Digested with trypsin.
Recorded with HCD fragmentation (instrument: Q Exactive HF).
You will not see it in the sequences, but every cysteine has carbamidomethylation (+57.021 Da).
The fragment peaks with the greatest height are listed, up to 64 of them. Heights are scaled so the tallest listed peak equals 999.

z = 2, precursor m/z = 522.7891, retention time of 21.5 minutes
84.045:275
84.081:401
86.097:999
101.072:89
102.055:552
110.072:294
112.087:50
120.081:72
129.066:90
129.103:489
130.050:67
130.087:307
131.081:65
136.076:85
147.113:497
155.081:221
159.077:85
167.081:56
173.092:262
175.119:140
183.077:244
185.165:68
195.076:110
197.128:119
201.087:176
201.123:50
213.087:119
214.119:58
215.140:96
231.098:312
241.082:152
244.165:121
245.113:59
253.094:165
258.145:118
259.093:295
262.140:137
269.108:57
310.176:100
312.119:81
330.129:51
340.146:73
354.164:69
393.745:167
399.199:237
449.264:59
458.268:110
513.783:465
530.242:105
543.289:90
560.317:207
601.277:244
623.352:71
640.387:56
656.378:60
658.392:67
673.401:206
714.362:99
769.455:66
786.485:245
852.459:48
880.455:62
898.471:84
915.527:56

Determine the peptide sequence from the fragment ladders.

The neutral mass of the precursor (m/z 522.7891, 2+) is 1043.564 Da.

y series, read from the C-terminus, beginning at water plus a proton (19.018):
y1 147.113: +128.095 = K
y(n) 560.317: +413.204 = an unassigned stretch
y(n) 673.401: +113.084 = L/I
y(n) 786.485: +113.084 = L/I
y(n) 915.527: +129.042 = E
The gap from the last y ion to the whole peptide (MH+) is 129.04, which corresponds to E

Start at 1.007 (a proton) and follow the b series from the N-terminus:
b2 259.093: +258.086 = tentatively E + E
b(n) 898.471: +639.378 = an unassigned stretch
End of the b ladder to MH+ - H2O: 128.09 = K

Sequence with mass gaps: EELL[413.204 Da]K. L is written for L/I.

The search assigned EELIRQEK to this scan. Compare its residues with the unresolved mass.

413.204 = RQE (calculated 413.202)
Peptide mass: 1043.561 Da (calculated).

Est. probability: 99%
Fragment assignments:
84.045,immonium E-H2O
84.081,immonium K-NH3
86.097,immonium L/I
101.072,immonium Q
102.055,a1
112.087,immonium R-NH3
129.103,y1-H2O
130.087,y1-NH3
147.113,y1
231.098,a2
241.082,b2-H2O
258.145,y2-H2O
259.093,b2
354.164,b3-H2O
393.745,y6++
449.264,y7-H2O++
458.268,y7++
513.783,p-H2O++
543.289,y4-NH3
560.317,y4
623.352,b5-H2O
656.378,y5-NH3
673.401,y5
769.455,y6-NH3
786.485,y6
880.455,b7-H2O
898.471,b7
915.527,y7